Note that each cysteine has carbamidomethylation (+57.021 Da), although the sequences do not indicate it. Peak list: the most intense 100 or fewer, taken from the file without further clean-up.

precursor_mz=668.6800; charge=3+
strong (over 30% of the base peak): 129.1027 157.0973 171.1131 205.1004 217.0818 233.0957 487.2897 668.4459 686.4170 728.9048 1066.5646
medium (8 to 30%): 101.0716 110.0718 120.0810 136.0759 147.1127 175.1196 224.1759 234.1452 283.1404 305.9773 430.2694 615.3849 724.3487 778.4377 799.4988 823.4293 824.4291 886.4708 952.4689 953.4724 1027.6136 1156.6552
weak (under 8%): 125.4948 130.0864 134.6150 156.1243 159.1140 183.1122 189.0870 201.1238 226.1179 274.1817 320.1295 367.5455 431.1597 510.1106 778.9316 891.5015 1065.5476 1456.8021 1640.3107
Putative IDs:
  TMSEVGGSVEDLIAKGPVSK - 99%
Theoretical neutral mass: 2003.0245 Da | Mass error: -3.2 ppm | Intensity explained: 64% | Bonds covered: 13 of 19 | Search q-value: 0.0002 | Source protein: Cathepsin D (CTSD, P07339) | Protein's organism: Homo sapiens | Precursor neutral mass: 2003.018 Da | Order not shown by the fragments: T1-M2, G6-V9, D11-L12, P17-V18
Peak labels:
129.10 → y1-H2O
130.09 → y1-NH3
147.11 → y1
157.10 → int(VG)
189.09 → int(SE-CO)
205.10 → a2
217.08 → int(SE)
233.10 → b2
234.15 → y2
320.13 → b3
430.27 → y4
431.16 → b4-H2O
487.29 → y5
615.38 → y6
686.42 → y7
728.90 → y15++
778.44 → y16++
799.50 → y8
886.47 → y18++
1027.61 → y10
1156.66 → y11
1456.80 → y15

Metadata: Species: Homo sapiens. The sample: run type: fraction series; material: kidney cortex biopsy, pooled; fraction: gel slice 14. Protein cleavage by trypsin. Spectra from Q Exactive HF.